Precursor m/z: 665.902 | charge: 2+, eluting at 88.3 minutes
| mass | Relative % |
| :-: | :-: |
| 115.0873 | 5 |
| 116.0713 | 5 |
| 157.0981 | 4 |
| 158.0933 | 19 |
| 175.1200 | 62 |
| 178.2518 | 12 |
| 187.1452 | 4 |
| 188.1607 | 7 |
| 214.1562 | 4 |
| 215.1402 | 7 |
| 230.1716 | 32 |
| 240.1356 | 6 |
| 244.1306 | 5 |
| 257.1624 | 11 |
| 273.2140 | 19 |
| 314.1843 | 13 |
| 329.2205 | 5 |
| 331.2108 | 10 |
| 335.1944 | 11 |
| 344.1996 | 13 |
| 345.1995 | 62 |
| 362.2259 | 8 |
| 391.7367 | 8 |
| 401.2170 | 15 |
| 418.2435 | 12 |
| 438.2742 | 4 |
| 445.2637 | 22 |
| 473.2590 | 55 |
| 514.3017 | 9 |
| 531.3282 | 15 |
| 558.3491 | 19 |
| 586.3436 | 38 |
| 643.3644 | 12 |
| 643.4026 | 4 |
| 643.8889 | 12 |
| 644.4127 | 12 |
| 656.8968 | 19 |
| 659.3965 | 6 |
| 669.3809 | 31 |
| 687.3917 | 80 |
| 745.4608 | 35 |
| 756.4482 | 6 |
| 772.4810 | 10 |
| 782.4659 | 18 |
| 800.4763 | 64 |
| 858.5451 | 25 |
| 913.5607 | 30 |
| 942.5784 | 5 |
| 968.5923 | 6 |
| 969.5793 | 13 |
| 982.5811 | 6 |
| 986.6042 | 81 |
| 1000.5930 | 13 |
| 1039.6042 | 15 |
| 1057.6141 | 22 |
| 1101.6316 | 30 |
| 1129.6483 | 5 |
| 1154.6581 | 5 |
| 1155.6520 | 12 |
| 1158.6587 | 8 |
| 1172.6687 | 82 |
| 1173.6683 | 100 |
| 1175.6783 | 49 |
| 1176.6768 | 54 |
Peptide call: [TMT6plex]-DQITILSGVR (confident)
Modified residues: a TMT 6/10/11-plex tag on the N-terminus; Matched intensity: 65%; Organism: Desulfitobacterium hafniense; Neutral mass: 1329.789 Da; Stretches of unproven order: none
Marked peaks: 157.0981 -> int(GV) | 158.0933 -> y1-NH3 | 175.1200 -> y1 | 187.1452 -> int(IT-CO) | 215.1402 -> int(IT) | 230.1716 -> whole tag | 244.1306 -> int(SGV) | 257.1624 -> y2-NH3 | 314.1843 -> y3-NH3 | 331.2108 -> y3 | 345.1995 -> b1 | 401.2170 -> y4-NH3 | 418.2435 -> y4 | 445.2637 -> a2 | 473.2590 -> b2 | 514.3017 -> y5-NH3 | 531.3282 -> y5 | 558.3491 -> a3 | 586.3436 -> b3 | 644.4127 -> y6 | 656.8968 -> p-H2O++ | 659.3965 -> a4 | 669.3809 -> b4-H2O | 687.3917 -> b4 | 745.4608 -> y7 | 772.4810 -> a5 | 782.4659 -> b5-H2O | 800.4763 -> b5 | 858.5451 -> y8 | 913.5607 -> b6 | 968.5923 -> y9-H2O | 969.5793 -> y9-NH3 | 982.5811 -> b7-H2O | 986.6042 -> y9 | 1000.5930 -> b7 | 1039.6042 -> b8-H2O | 1057.6141 -> b8

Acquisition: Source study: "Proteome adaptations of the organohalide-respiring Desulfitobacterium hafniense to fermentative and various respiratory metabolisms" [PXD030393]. The sample is from Desulfitobacterium hafniense DCB-2. The sample: strain: DCB-2; material: cells; extract: OFF-Gel peptide fraction; fraction: 08. Digested with trypsin. Setup: Orbitrap Fusion Lumos, HCD.